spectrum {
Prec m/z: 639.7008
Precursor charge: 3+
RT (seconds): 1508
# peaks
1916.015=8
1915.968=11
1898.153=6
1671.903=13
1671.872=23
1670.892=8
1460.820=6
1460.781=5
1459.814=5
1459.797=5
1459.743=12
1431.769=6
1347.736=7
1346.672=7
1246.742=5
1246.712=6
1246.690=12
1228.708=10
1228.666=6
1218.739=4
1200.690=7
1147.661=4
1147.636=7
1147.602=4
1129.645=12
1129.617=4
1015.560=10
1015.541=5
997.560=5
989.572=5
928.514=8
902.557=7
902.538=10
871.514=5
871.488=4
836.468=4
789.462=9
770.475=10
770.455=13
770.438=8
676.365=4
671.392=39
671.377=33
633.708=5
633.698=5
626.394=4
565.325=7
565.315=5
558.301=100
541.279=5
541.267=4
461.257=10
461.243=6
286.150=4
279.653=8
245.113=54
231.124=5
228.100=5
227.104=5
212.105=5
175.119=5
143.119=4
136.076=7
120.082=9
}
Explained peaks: y_1 (175.119) | y_4 (461.243) | y_4²⁺ (231.124) | y_5 (558.301) | y_5²⁺ (279.653) | y_6 (671.377) | y_7 (770.455) | y_8 (871.488) | y_9 (928.514) | y_10 (1015.560) | b_6 (676.365) | b_7 (789.462) | b_8 (902.538) | b_9 (989.572) | b_11 (1147.636) | b_12 (1246.712) | y_2-NH3 (286.150) | y_5-NH3 (541.267) | y_10-H2O (997.560) | b_11-H2O (1129.617) | b_11-H2O²⁺ (565.315) | b_12-H2O (1228.708) | b_13-H2O²⁺ (671.392) | prec-H2O³⁺ (633.698) | immonium Y (136.076)
Best match: YPSKSIILSGTVLPSAQR
Estimated confidence: tentative
Next best: YPSKSILLSGTVLPSAQR - tentative
I/L variants: identical fragment masses.

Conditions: The sample was prepared from Homo sapiens. Experimental condition: run type: fraction series; strain: IHW09043; material: HLA-homozygous B lymphoblastoid cells; medium: RPMI with 15% fetal bovine serum and sodium pyruvate; extract: HLA-DQ-bound peptides (SPVL3 antibody affinity eluate); fraction: RP-HPLC fraction 22. Sample preparation did not include digestion with a protease. The data come from TripleTOF 5600.